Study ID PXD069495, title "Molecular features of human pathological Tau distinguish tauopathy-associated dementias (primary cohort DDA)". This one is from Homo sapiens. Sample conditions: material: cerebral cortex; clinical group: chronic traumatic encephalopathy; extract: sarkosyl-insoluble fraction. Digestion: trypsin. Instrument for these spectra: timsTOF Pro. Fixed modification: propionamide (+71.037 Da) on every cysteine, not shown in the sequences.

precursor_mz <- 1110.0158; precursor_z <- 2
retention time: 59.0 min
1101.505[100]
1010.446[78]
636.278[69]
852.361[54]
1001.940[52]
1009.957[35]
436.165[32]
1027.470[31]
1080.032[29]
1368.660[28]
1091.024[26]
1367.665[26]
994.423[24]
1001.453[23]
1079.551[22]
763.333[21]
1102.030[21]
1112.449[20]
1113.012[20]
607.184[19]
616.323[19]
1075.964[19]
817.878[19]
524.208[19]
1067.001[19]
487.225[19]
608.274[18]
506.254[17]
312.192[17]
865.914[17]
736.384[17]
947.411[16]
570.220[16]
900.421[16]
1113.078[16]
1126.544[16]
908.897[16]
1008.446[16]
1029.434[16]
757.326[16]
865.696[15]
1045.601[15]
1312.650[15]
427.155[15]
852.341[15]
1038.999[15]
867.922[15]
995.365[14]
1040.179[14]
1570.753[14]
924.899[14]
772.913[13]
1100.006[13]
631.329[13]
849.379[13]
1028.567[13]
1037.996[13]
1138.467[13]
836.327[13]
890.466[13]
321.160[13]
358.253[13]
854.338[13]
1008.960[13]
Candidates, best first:
- TVCNFTDGALVQHQEWDGK: 0.40
Observed mass: 2218.017 Da
Fragment annotation:
mz,ion
436.165,internal CNF
487.225,y(4)-H2O
636.278,b(5)
849.379,b(15)-NH3²⁺
852.361,b(7)
865.914,y(15)²⁺
1001.453,y(17)-NH3²⁺
1008.446,b(17)²⁺
1009.957,y(17)²⁺
1010.446,y(8)-NH3
1027.470,y(8)
1101.505,prec-NH3²⁺
1126.544,y(9)
1367.665,y(12)
1368.660,y(12) 13C